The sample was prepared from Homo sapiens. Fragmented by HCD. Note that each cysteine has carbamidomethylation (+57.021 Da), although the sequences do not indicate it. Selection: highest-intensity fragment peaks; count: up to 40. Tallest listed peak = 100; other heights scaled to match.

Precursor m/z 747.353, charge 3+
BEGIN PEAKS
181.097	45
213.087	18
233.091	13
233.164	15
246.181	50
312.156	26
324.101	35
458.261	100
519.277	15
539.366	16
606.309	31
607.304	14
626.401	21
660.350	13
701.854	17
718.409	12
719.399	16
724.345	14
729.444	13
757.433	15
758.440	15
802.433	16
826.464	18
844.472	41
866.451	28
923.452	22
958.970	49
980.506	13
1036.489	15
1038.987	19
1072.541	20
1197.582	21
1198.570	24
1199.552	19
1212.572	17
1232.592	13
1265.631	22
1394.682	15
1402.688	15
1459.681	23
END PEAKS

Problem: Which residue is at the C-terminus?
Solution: Lysine, i.e. K.

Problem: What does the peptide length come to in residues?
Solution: 19 residues.

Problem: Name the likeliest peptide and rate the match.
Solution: YCANETVHGVEFDFIPDVK
Posterior probability: 99%
Competing matches: none

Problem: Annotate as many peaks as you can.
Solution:
m/z 246.181: y2
m/z 312.156: internal-PDV
m/z 324.101: b2
m/z 458.261: y4
m/z 701.854: y12^2+
m/z 718.409: y6
m/z 923.452: y16^2+
m/z 958.970: y17^2+
m/z 980.506: y8
m/z 1038.987: y18^2+
m/z 1265.631: y11
m/z 1402.688: y12

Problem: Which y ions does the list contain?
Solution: y2, y4, y6, y8, y11, y12, y16, y17 and y18.

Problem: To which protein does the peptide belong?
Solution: Phosphoserine aminotransferase (PSAT1, Q9Y617), residues 151 to 169.

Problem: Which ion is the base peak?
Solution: m/z 458.261, ion y4, the last 4 residues (PDVK), charge 1+.

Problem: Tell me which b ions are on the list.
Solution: b2.